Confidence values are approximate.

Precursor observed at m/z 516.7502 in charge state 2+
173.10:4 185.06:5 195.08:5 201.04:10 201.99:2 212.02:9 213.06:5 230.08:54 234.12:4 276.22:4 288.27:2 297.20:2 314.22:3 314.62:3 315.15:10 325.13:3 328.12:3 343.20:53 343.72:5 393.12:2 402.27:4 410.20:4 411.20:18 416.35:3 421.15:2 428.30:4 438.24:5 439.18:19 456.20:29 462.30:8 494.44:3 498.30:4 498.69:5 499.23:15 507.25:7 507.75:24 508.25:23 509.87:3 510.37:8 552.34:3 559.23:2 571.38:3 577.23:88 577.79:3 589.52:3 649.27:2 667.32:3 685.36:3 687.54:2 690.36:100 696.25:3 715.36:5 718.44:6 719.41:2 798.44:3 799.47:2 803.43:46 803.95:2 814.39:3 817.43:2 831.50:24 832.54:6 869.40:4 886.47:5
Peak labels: 276.22 y2, 462.30 y3, 577.23 y4, 690.36 y5, 803.43 y6, 402.27 y6(2+), 230.08 b2, 343.20 b3, 456.20 b4, 571.38 b5, 886.47 b7, 559.23 y4-H2O, 212.02 b2-H2O, 325.13 b3-H2O, 438.24 b4-H2O, 439.18 b4-NH3, 869.40 b7-NH3, 315.15 a3, 428.30 a4, 507.75 precursor-H2O(2+)
Putative IDs:
1. DNLIDWEK - 99%
Chemical formula: C46H69N11O16 | Error: -6.3 ppm | Matched intensity: 68% | Bond coverage: 6 of 7 | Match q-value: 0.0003 | Neutral mass: 1031.486 Da | Residues whose order the peaks leave open: D1-N2

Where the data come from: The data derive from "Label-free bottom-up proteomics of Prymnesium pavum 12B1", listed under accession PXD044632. Sample: Prymnesium parvum. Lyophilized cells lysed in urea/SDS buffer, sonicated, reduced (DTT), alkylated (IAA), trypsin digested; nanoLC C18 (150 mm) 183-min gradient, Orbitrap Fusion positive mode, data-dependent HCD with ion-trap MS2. The sample: strain: 12B1; material: lyophilized cell pellet; extract: tryptic peptides (urea/SDS lysate). Proteins were proteolysed with trypsin. Instrument: Orbitrap Fusion; fragmentation: CID. Fragment tolerance: 0.5 m/z.